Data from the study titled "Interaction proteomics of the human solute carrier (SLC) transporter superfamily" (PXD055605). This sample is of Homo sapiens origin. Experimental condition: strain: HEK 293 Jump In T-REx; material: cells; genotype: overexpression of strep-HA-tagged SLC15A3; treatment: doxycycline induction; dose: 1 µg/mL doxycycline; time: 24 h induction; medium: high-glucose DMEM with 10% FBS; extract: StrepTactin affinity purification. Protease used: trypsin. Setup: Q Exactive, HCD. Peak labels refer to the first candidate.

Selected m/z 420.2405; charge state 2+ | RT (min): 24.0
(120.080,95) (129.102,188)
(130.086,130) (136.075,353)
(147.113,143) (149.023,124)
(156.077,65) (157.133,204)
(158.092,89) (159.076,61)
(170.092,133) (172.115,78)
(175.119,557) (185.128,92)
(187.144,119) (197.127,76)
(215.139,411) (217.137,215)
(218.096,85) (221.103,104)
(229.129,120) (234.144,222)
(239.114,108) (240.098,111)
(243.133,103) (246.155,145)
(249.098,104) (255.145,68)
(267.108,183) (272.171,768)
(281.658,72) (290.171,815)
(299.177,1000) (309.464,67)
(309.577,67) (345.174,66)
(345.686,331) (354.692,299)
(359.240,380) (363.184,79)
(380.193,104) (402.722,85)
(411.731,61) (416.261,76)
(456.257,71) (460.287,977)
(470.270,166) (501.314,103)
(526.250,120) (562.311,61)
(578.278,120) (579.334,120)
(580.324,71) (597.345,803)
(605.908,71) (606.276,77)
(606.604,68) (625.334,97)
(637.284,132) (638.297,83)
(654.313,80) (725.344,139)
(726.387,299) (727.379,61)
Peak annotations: y1 +R at 175.119; y2 +A at 246.155; y3 +L at 359.240; y4 +T at 460.287; y5 +H at 597.345; y5++ at 299.177; y6 +E at 726.387; b2 +LE at 243.133; b3 +H at 380.193; y1-NH3 at 158.092; y2-NH3 at 229.129; y5-H2O at 579.334; y5-NH3 at 580.324; y5-H2O++ at 290.171; y6-H2O++ at 354.692; a2 at 215.139; int(LA-CO) at 157.133; int(LA) at 185.128; int(HT-H2O) at 221.103; int(HT) at 239.114; int(EH-H2O) at 249.098; int(EH) at 267.108
What it could be:
1) LEHTLAR | secure, 99%
Modified residues: none
Monoisotopic mass: 838.4661 Da
Source protein: Calcium-transporting ATPase type 2C member 1 (ATP2C1, P98194)
Taxon: Homo sapiens